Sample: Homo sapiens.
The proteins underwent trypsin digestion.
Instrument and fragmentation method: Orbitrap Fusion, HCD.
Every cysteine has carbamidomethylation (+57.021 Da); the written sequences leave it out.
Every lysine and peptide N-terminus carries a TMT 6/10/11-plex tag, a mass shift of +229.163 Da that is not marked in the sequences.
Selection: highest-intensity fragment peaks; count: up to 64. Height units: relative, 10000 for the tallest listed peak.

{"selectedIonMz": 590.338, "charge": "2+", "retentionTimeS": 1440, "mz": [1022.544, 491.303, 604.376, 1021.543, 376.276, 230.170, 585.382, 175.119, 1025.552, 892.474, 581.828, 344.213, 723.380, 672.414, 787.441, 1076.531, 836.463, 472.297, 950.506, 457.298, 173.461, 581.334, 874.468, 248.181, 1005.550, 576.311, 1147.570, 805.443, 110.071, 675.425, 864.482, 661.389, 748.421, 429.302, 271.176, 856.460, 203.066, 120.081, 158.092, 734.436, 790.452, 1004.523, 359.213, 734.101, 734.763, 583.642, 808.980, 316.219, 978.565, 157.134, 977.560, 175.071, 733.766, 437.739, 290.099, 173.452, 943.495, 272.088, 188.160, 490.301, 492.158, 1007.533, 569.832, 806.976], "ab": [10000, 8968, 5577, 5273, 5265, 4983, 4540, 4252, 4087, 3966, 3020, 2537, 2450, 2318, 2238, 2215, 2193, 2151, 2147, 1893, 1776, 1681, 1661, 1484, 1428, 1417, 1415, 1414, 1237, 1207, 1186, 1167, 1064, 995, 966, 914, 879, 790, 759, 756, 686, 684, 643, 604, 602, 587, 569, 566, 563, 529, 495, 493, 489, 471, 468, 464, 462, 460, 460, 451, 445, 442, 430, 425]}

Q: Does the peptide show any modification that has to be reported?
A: Negative.

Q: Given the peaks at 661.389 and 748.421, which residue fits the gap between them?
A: The interval measures 87.032 and matches serine (S), residue mass 87.032.

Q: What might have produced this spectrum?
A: NLFGSGSLR
Assignment confidence: high, 99%
Alternatives: -

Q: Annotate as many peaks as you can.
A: 230.170: tag ion; 175.119: y(1); 892.474: b(7); 581.828: prec-NH3^2+; 344.213: b(1); 723.380: y(7); 836.463: y(8); 457.298: b(2); 581.334: prec-H2O^2+; 874.468: b(7)-H2O; 1005.550: b(8); 576.311: y(6); 805.443: b(6); 864.482: a(7); 661.389: b(4); 748.421: b(5); 429.302: a(2); 271.176: y(2)-NH3; 120.081: immonium F; 158.092: y(1)-NH3; 316.219: a(1); 978.565: a(8) isotope; 977.560: a(8)

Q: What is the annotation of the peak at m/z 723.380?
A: m/z 723.380 = y(7); the last 7 residues (FGSGSLR), charge 1+.

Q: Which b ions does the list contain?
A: b1, b2, b4, b5, b6, b7 and b8.

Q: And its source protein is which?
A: Kinesin-like protein KIF1A (KIF1A, Q12756), residues 1306 to 1314.